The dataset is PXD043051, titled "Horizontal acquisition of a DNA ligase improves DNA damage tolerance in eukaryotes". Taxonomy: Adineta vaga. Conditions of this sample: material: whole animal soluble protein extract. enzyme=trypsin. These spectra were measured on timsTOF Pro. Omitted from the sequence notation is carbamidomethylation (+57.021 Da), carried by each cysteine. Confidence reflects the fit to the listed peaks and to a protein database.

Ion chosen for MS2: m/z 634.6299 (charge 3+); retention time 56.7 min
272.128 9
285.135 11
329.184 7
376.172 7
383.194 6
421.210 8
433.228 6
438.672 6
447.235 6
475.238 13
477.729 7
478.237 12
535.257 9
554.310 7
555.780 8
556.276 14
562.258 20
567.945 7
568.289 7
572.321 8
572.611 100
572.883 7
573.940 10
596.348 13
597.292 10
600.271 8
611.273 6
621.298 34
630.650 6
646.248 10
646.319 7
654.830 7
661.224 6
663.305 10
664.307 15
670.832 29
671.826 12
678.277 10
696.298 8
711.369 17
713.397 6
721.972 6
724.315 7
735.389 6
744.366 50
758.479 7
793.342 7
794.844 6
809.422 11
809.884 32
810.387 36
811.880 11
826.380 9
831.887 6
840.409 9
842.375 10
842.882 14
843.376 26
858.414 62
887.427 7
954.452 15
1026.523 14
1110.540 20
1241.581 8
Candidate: DAPMFVMGVNEDKYTGK (99%)
Chemical formula: C83H128N20O27S2
Calculated mass: 1900.8699 Da
Cleavages seen: 10 of 16
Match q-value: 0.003
Peptide ends: one end was not made by the enzyme
Stretches of unproven order: D1-A2, G8-V9, K13-K17
Labelled peaks:
376.172 PMF internal
475.238 PMFV internal
477.729 y8(2+)
555.780 y10(2+)
572.611 y15(3+)
596.348 y5
621.298 y11(2+)
663.305 PMFVMG internal
670.832 y12(2+)
711.369 y6
744.366 y13(2+)
809.884 y14(2+)
810.387 y14(2+) M+1
840.409 y7
858.414 y15(2+)
954.452 y8
1110.540 y10
1241.581 y11